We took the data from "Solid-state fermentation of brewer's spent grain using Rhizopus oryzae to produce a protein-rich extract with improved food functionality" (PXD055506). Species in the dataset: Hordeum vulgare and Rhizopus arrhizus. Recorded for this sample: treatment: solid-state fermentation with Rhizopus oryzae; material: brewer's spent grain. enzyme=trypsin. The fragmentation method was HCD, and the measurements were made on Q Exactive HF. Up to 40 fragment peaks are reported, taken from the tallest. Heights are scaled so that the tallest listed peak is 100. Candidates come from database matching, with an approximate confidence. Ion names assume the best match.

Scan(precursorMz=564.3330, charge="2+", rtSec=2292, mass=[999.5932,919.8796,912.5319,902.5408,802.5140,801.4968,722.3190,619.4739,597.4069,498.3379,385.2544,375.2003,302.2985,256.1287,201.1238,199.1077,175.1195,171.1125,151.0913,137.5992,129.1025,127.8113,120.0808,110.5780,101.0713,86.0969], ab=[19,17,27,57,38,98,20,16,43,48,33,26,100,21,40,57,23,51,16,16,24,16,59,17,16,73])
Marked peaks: {"175.1195": "y1", "385.2544": "y3", "498.3379": "y4", "597.4069": "y5", "801.4968": "y7", "902.5408": "y8", "999.5932": "y9", "101.0713": "a2", "171.1125": "internal PT-CO", "199.1077": "internal PT", "256.1287": "internal PTG", "86.0969": "immonium L/I", "120.0808": "immonium F"}
Candidate sequences:
#1 GAPTGFVIPIR | 0.99
PTMs: none
Formula: C53H86N14O13
Monoisotopic mass: 1126.6499 Da
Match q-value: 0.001
Order not shown by the fragments: G1-A2, G5-F6, P9-I10